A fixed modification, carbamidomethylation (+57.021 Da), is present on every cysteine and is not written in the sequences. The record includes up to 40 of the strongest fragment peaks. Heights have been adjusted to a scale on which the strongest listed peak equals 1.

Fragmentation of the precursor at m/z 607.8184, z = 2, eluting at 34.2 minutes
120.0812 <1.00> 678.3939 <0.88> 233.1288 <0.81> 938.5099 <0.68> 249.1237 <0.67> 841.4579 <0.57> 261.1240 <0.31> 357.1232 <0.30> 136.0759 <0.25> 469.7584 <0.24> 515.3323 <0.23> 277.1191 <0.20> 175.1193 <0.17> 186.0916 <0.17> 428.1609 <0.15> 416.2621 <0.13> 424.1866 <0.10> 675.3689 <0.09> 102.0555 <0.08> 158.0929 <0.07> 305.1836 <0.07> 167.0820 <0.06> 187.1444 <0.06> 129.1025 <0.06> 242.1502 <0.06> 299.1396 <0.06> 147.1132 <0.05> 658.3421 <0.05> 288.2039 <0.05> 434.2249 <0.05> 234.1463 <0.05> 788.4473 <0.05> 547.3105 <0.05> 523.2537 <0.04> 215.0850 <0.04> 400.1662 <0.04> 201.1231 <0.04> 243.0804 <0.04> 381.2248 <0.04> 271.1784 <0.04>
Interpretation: FEPYYVQIR
Reliability: 0.90
Mods: none | Chemical formula: C59H83N13O15 | Source protein: Apolipoprotein Ea (apoea, A0A1S3M355) | Protein positions: 186-194 | Protein's organism: Salmo salar | Neutral mass: 1213.622 Da | Order not fixed by the main ion series: F1-E2
Explained peaks: y1 175.12, y2 288.20, y3 416.26, y4 515.33, y5 678.39, y6 841.46, y7 938.51, y7++ 469.76, b2 277.12, y1-NH3 158.09, y2-NH3 271.18, a2 249.12, int(PY-CO) 233.13, int(QI) 242.15, int(PY) 261.12, int(PYY) 424.19, int(PYYV) 523.25, imm E 102.06, imm F 120.08, imm Y 136.08

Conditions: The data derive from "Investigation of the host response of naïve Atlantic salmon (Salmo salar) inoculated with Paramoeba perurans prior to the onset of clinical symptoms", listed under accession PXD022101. The biological material was derived from Salmo salar. The sample: material: blood serum. Digestion enzyme: trypsin. Instrument: Q Exactive (fragmentation by HCD).